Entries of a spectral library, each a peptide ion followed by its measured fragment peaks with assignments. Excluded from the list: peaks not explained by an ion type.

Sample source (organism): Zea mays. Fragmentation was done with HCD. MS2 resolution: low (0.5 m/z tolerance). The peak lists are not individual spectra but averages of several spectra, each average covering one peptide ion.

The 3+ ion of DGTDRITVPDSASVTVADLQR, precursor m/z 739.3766
173.14(0.091) "b2"
175.16(0.147) "y1"
416.36(0.284) "y3"
531.35(0.232) "y4"
570.28(0.075) "b11-18^2"
579.38(0.073) "b11^2"
602.44(0.489) "y5"
603.44(0.159) "y5 iso1"
606.00(0.099) "b12-18^2"
631.42(0.084) "y12^2"
670.99(0.129) "y13-18^2"
701.47(0.396) "y6"
702.44(0.113) "y6 iso1"
749.59(0.079) "b15-18^2"
759.51(0.157) "b7"
802.56(0.866) "y7"
803.52(0.214) "y7 iso1"
830.51(0.165) "a8"
841.42(0.075) "b8-17"
858.52(1.000) "b8"
859.51(0.342) "b8 iso1"
901.61(0.184) "y8"
902.57(0.112) "y8 iso1"
970.65(0.089) "y9-18"
988.64(0.265) "y9"
989.67(0.103) "y9 iso1"
1070.61(0.104) "b10"
1157.63(0.090) "b11"
1228.67(0.083) "b12"
1297.70(0.182) "b13-18"
1298.65(0.113) "b13-18 iso1"
Conf.: high